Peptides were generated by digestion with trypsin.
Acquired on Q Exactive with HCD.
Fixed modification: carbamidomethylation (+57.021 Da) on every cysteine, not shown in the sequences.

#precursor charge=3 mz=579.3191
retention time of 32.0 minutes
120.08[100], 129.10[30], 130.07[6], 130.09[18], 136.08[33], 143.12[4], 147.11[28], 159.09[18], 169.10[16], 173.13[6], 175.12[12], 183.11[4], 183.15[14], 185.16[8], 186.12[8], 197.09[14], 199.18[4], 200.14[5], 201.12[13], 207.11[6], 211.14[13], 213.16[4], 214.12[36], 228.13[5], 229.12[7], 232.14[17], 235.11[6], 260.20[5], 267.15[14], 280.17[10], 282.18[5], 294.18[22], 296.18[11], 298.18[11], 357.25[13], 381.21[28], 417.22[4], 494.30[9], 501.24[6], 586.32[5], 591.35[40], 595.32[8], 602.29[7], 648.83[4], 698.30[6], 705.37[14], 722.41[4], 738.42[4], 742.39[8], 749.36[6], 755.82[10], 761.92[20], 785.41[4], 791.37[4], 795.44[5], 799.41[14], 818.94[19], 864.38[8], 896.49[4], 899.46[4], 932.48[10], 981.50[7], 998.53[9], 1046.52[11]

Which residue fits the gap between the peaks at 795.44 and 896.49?
gap=101.05; residue=threonine (T); residue mass=101.05

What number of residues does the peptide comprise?
Its length is 15 residues.

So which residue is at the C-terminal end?
K (lysine).

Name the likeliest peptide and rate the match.
VNIIRDETGFPLSFK (confident, 99%)

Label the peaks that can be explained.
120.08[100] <imm. F>, 129.10[30] <y1-H2O+>, 130.07[6] <?>, 130.09[18] <y1-NH3+>, 136.08[33] <?>, 143.12[4] <?>, 147.11[28] <y1+>, 159.09[18] <?>, 169.10[16] <?>, 173.13[6] <internal-LS-CO>, 175.12[12] <?>, 183.11[4] <internal-LS-H2O>, 183.15[14] <internal-PL-CO>, 185.16[8] <?>, 186.12[8] <a2+>, 197.09[14] <b2-NH3+>, 199.18[4] <?>, 200.14[5] <internal-NI-CO>, 201.12[13] <internal-LS>, 207.11[6] <internal-SF-CO>, 211.14[13] <internal-PL>, 213.16[4] <?>, 214.12[36] <b2+>, 228.13[5] <internal-NI>, 229.12[7] <?>, 232.14[17] <?>, 235.11[6] <internal-SF>, 260.20[5] <?>, 267.15[14] <?>, 280.17[10] <internal-PLS-H2O>, 282.18[5] <?>, 294.18[22] <y2+>, 296.18[11] <y5++>, 298.18[11] <internal-PLS>, 357.25[13] <?>, 381.21[28] <y3+>, 417.22[4] <?>, 494.30[9] <y4+>, 501.24[6] <?>, 586.32[5] <?>, 591.35[40] <y5+>, 595.32[8] <?>, 602.29[7] <?>, 648.83[4] <y11++>, 698.30[6] <?>, 705.37[14] <y12++>, 722.41[4] <?>, 738.42[4] <y6+>, 742.39[8] <?>, 749.36[6] <?>, 755.82[10] <?>, 761.92[20] <y13++>, 785.41[4] <?>, 791.37[4] <?>, 795.44[5] <y7+>, 799.41[14] <?>, 818.94[19] <y14++>, 864.38[8] <?>, 896.49[4] <y8+>, 899.46[4] <?>, 932.48[10] <?>, 981.50[7] <b9-NH3+>, 998.53[9] <b9+>, 1046.52[11] <?>

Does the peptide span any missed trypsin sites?
After R5; 1 in total.